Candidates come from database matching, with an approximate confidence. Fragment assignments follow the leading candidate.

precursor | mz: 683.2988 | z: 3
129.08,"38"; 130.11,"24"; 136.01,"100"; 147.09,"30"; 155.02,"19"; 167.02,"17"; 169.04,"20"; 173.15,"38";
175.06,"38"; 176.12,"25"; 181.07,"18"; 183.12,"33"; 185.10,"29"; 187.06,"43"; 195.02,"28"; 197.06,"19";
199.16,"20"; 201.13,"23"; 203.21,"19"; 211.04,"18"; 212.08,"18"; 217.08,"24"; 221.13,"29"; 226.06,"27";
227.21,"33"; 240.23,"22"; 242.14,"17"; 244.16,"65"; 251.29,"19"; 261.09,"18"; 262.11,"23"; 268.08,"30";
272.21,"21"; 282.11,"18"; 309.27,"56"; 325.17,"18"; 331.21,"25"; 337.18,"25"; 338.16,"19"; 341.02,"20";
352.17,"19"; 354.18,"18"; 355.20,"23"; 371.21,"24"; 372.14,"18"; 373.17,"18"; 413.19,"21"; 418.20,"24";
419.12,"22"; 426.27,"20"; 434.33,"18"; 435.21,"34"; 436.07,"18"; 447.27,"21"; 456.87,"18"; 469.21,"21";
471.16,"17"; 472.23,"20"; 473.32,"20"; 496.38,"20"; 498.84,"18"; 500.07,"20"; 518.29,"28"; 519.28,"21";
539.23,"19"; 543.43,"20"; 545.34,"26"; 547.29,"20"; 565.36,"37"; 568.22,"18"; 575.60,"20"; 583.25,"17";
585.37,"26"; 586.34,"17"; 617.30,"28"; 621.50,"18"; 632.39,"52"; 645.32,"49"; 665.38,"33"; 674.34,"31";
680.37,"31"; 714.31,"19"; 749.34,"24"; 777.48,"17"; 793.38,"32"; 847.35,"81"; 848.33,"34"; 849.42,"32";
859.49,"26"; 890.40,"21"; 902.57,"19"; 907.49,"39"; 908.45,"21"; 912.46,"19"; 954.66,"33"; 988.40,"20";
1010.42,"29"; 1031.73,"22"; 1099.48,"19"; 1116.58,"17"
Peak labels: 147.09: y(1); 244.16: y(2); 331.21: y(3); 418.20: y(4); 565.36: y(5); 680.37: y(6); 793.38: y(7); 907.49: y(8); 268.08: b(2); 435.21: b(3); 645.32: b(5); 847.35: b(7); 1010.42: b(8); 859.49: b(14)^2; 129.08: y(1)-H2O; 337.18: b(3)-H3PO4; 434.33: b(4)-H3PO4; 714.31: b(6)-H2O; 749.34: b(7)-H3PO4; 912.46: b(8)-H3PO4; 456.87: b(8)-H3PO4^2; 902.57: b(16)-H3PO4^2; 617.30: a(5); 547.29: b(5)-H3PO4 or y(5)-H2O; 136.01: Imm-Y; 848.33: b(7) 13C; 908.45: y(8) 13C
Candidate: (pyro)-QRS(ph)PLSDYMNLDFSSPK
Reliability: very strong
Competing matches: none found
Mods: cyclisation to pyroglutamate on the N-terminus and phosphorylation on S3
Elemental formula: C86H131N22O32PS
Matched intensity: 35%
Cleavages seen: 13 of 16
Source protein: Insulin receptor substrate 2 (Irs2, P81122)
Location: 963-979
Neutral mass: 2046.875 Da

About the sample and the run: The sample was taken from Mus musculus. Instrument: Orbitrap Fusion Lumos. Expect fragment mass errors of up to 0.5 m/z.